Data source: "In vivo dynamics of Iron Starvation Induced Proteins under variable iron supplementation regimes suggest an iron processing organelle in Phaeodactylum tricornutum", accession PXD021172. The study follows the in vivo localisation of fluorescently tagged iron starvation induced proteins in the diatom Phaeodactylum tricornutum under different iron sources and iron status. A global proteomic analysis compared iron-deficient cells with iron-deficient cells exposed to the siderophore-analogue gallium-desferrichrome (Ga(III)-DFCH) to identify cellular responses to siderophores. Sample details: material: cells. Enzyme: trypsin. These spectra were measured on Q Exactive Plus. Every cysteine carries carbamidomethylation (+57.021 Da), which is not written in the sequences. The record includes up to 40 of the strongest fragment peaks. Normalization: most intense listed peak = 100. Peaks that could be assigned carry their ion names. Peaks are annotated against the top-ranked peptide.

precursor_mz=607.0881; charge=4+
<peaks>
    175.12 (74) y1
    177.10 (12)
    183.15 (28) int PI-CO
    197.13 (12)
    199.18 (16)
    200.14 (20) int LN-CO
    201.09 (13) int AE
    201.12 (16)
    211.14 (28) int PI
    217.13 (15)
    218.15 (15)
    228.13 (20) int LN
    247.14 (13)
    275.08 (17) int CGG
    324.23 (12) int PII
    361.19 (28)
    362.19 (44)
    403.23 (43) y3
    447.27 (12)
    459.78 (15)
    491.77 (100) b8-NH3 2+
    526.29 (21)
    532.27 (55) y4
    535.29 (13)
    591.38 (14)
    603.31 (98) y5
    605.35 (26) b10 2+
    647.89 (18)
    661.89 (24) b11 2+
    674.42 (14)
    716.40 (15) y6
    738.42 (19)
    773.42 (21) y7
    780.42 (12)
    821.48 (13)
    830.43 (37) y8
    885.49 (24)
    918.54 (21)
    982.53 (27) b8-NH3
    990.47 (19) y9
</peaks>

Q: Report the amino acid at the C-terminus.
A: Arginine, R.

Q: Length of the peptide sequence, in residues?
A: 21 residues in total.

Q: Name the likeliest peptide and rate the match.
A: IKLNDKWTPIILCGGLAEIDR - 99%